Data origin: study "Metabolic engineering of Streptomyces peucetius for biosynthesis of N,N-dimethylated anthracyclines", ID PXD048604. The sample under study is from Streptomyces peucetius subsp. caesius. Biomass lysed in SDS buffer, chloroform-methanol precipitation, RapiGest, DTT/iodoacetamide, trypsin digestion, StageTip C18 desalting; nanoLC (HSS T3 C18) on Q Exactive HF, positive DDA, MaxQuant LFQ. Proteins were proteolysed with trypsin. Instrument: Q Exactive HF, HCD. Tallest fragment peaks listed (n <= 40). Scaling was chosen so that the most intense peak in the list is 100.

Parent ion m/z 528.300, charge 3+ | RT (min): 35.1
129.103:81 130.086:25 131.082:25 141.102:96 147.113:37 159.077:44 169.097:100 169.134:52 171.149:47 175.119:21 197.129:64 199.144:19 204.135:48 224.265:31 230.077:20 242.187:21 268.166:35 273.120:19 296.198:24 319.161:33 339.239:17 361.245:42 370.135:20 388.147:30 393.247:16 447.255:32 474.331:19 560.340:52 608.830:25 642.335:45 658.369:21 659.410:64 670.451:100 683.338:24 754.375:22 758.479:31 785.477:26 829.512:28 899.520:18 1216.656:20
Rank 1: APVVSGGDAAVVLKDGK (confident)
Modifications: none | Chemical formula: C69H119N19O23 | Monoisotopic mass: 1581.8726 Da | Matched intensity: 68% | Backbone bonds with an ion: 12 of 16 | Protein match: ABC transporter substrate-binding protein (OGH68_29310, A0ABY6IDS2) | Residues: 319-335 | Organism: Streptomyces peucetius
What each peak is:
| m/z | ion |
|---|---|
| 147.113 | y1 |
| 204.135 | y2 |
| 319.161 | y3 |
| 447.255 | y4 |
| 560.340 | y5 |
| 659.410 | y6 |
| 758.479 | y7 |
| 829.512 | y8 |
| 1216.656 | y13 |
| 608.830 | y13++ |
| 658.369 | y14++ |
| 169.097 | b2 |
| 268.166 | b3 |
| 683.338 | b8 |
| 754.375 | b9 |
| 129.103 | y1-H2O |
| 130.086 | y1-NH3 |
| 141.102 | a2 |
| 169.134 | PV-CO internal |
| 171.149 | VV-CO internal |
| 197.129 | PV internal |
| 199.144 | VV internal |
| 230.077 | GGD internal |
| 242.187 | LK internal |
| 296.198 | PVV internal |